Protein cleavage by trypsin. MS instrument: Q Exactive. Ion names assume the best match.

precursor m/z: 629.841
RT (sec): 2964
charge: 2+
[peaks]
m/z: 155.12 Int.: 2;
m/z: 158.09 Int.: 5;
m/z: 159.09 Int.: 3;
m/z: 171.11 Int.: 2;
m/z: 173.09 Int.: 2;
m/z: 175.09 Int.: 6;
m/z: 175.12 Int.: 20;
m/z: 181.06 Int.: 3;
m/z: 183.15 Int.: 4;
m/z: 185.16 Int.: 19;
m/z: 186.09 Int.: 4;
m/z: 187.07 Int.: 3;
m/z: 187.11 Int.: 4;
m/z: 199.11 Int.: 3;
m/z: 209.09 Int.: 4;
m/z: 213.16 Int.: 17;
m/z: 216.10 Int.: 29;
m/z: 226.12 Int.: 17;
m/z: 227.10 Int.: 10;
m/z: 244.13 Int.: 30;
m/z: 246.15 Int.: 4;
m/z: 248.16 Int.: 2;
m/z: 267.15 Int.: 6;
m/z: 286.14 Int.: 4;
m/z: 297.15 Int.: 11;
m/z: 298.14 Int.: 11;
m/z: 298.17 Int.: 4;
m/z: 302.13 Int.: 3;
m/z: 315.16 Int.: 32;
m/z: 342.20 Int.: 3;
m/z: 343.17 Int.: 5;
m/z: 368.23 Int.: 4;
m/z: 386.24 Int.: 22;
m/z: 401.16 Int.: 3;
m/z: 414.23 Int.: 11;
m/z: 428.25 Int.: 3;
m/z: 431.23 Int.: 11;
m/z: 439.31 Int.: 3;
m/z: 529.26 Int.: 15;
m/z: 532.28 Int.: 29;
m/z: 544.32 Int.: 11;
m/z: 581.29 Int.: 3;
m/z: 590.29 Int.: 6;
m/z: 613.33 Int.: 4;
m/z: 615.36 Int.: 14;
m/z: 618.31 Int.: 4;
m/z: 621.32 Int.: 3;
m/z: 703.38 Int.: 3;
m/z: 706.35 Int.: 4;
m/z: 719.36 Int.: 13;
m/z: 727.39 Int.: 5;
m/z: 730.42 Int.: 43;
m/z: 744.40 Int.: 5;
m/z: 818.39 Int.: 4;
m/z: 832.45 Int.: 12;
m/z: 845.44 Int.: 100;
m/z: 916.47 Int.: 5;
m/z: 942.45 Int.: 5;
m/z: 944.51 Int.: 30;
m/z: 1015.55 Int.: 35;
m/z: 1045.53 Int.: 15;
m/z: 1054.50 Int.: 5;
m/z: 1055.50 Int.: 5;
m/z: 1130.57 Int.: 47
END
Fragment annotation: 845.44 is y8 | 1130.57 is y11 | 730.42 is y7 | 1015.55 is y10 | 315.16 is b3 | 944.51 is y9 | 244.13 is b2 | 532.28 is y5 | 386.24 is a4 | 175.12 is y1 | 226.12 is b2-H2O | 529.26 is b5 | 414.23 is b4 | 431.23 is y4 | 297.15 is b3-H2O | 298.14 is b3-NH3 | 227.10 is b2-NH3 | 727.39 is b7 | 158.09 is y1-NH3 | 246.15 is y2 | 186.09 is int. AN | 286.14 is int. DAV | 187.07 is int. DA | 621.32 is precursor-NH3++ | 171.11 is int. AV | 173.09 is int. TA
Interpretation: KDAVDVVTANAR
Probability: 99%
Lower-ranked matches: -
Modified residues: none
Formula: C52H91N17O19
Monoisotopic mass: 1257.6677 Da
Cleavages seen: 9 of 11
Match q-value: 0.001
Stretches of unproven order: A9-N10